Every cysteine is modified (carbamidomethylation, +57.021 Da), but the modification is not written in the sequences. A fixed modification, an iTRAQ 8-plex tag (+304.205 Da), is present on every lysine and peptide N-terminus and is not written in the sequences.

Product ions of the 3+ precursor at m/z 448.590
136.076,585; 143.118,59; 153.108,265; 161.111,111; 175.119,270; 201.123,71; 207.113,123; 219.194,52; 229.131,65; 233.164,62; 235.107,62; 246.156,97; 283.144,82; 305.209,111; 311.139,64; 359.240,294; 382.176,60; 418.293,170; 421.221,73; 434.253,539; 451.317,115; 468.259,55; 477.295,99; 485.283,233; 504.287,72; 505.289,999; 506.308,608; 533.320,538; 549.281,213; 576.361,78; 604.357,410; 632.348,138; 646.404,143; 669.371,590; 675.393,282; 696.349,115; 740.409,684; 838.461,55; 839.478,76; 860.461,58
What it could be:
- EAVAYFLAR	0.99
Modifications: only the fixed ones | Molecular formula: C56[13C]7H98N15[15N]O16 | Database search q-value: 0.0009 | Source protein: Aminotransferase class I/classII large domain-containing protein (PTTT1_LOCUS3568, A0A8J9RZG2) | Organism: Phaeodactylum tricornutum | Measured neutral mass: 1342.748 Da | Stretches of unproven order: none
Peak identities: 505.289 b2, 740.409 y6, 506.308 y4, 669.371 y5, 136.076 imm Y, 434.253 b1, 604.357 b3, 359.240 y3, 675.393 b4, 175.119 y1, 207.113 AY-CO internal, 477.295 a2, 246.156 y2, 283.144 YF-CO internal, 576.361 a3, 839.478 y7, 229.131 y2-NH3, 311.139 YF internal, 235.107 AY internal, 382.176 AYF internal, 838.461 b5

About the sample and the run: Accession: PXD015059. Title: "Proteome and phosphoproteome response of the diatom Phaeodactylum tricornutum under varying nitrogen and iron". Sample organism: Phaeodactylum tricornutum. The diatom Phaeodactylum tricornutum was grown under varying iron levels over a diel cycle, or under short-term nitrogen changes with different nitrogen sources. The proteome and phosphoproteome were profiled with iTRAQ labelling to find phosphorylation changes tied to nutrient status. Conditions of this sample: material: cells. Digested with trypsin. Analysis was carried out on LTQ Orbitrap Velos.